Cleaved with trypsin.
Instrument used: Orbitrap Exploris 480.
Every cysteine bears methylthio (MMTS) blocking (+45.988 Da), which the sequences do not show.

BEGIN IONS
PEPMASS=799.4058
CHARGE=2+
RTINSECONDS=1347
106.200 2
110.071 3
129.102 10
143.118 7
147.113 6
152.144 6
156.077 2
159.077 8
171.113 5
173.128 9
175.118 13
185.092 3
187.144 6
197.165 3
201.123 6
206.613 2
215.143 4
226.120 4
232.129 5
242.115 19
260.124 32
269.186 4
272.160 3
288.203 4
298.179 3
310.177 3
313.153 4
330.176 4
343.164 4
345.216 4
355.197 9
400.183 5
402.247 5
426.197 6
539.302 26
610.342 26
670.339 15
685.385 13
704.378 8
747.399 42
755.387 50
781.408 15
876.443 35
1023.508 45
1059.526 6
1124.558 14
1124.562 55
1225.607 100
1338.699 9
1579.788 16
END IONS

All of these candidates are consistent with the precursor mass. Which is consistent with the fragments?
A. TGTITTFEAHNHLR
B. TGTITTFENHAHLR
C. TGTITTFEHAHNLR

Chosen: C (TGTITTFEHAHNLR). The number of matched b and y ions is 12 for A, 10 for B and 14 for C.

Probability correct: 0.99
Peak assignments: immonium H (110.071), b2 (159.077), y1 (175.118), a3 (232.129), b3-H2O (242.115), b3 (260.124), internal-GTI (272.160), y2 (288.203), b4-H2O (355.197), y3 (402.247), y4 (539.302), y5 (610.342), y6 (747.399), y7 (876.443), y8 (1023.508), b10 (1059.526), y9 (1124.558), y10 (1225.607), y11 (1338.699)